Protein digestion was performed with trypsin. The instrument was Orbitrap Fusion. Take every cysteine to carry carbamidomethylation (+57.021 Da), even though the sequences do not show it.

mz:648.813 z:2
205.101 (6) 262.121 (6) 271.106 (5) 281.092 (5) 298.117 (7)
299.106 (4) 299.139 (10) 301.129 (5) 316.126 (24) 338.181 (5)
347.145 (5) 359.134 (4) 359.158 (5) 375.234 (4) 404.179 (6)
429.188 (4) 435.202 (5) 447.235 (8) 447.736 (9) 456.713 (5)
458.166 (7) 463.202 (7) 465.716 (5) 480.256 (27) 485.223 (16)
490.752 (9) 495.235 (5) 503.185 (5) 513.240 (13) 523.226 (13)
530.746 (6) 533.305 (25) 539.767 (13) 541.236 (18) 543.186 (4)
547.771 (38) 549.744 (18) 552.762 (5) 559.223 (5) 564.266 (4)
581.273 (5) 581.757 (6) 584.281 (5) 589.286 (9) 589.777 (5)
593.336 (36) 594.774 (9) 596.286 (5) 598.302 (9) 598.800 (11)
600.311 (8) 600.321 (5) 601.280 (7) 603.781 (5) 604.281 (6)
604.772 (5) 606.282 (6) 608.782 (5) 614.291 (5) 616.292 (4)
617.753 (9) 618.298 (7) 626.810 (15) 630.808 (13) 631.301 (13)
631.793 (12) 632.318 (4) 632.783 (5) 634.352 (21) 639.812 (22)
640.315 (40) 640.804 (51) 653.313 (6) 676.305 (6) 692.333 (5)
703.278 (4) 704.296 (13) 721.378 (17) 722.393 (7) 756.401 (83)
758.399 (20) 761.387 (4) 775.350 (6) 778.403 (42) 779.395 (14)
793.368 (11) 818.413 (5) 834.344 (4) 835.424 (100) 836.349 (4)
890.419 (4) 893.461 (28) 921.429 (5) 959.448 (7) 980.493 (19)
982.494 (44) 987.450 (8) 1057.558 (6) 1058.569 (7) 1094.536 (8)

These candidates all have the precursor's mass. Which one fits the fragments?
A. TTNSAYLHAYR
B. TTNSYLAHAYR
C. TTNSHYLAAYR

Final answer: C, TTNSHYLAAYR. Matched b and y ion counts: 10 for A, 10 for B and 15 for C.

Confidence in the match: very likely
Ions assigned: {"262.121": "b5-18^2", "299.139": "b3-18", "338.181": "y2", "404.179": "b4", "447.235": "y7^2", "447.736": "y7^2 13C", "480.256": "y4", "490.752": "y8^2", "513.240": "a5", "523.226": "b5-18", "541.236": "b5", "547.771": "y9^2", "552.762": "b10-18^2", "589.286": "y10-18^2", "589.777": "y10-17^2", "593.336": "y5", "598.302": "y10^2", "598.800": "y10^2 13C", "639.812": "precursor-18^2", "640.315": "precursor-17^2", "676.305": "a6", "704.296": "b6", "756.401": "y6", "893.461": "y7", "959.448": "b9", "980.493": "y8", "1094.536": "y9"}
Probable co-eluting peptide: NSNFGGSTSAISR, 2+, precursor 649.30. Ions: b3 316.126, y3 375.234, y5 533.305, y6 634.352, y7 721.378, y8 778.403, y9 835.424, y10 982.494